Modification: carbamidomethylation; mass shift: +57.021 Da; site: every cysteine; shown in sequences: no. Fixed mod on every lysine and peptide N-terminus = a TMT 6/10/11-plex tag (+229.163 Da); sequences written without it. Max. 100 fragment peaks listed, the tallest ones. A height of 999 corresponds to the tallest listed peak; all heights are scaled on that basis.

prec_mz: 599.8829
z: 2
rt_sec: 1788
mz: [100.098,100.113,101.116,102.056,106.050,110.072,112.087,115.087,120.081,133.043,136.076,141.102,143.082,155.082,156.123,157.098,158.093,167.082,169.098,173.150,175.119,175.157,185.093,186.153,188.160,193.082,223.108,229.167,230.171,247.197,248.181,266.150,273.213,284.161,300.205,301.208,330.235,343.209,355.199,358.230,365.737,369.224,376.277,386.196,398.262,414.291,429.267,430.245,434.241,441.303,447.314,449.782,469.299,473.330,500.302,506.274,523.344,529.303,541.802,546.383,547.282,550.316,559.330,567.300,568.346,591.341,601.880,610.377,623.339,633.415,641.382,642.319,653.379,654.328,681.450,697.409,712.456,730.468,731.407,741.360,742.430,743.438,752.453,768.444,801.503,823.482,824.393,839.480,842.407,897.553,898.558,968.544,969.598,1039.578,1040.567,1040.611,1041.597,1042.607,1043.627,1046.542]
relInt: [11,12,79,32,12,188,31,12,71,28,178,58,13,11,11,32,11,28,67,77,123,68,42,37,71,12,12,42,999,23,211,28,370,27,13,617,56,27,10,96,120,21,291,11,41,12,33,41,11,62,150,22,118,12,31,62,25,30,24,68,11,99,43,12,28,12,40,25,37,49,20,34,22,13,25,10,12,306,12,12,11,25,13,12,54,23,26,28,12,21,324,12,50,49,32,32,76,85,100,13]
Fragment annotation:
230.171 intact tag
266.150 internal PAP
273.213 a1
284.161 internal PSV
301.208 b1
355.199 internal APSV
365.737 y5++
376.277 y1
398.262 b2
441.303 a3
447.314 y2
449.782 y7++
469.299 b3
546.383 y3
633.415 y4
653.379 b5
712.456 y5-H2O
730.468 y5
752.453 b6
801.503 y6
823.482 b7
898.558 y7
Suggested sequence: APAPSVAK
Confidence in the match: 99%
Alternative assignments: n/a
Precursor error: +2.1 ppm; Matched intensity: 54%; Bond coverage: 7 of 7; Protein match: 60S ribosomal protein L7a (RPL7A, A0A669DAF1); Location: 28-35; Organism: Oreochromis niloticus; Residues whose order the peaks leave open: none

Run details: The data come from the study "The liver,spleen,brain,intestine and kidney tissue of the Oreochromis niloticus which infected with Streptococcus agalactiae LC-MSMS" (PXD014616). Species sampled: Oreochromis niloticus niloticus. Recorded for this sample: fraction: 5. Proteolysis: trypsin. Instrument: Q Exactive (fragmentation by HCD).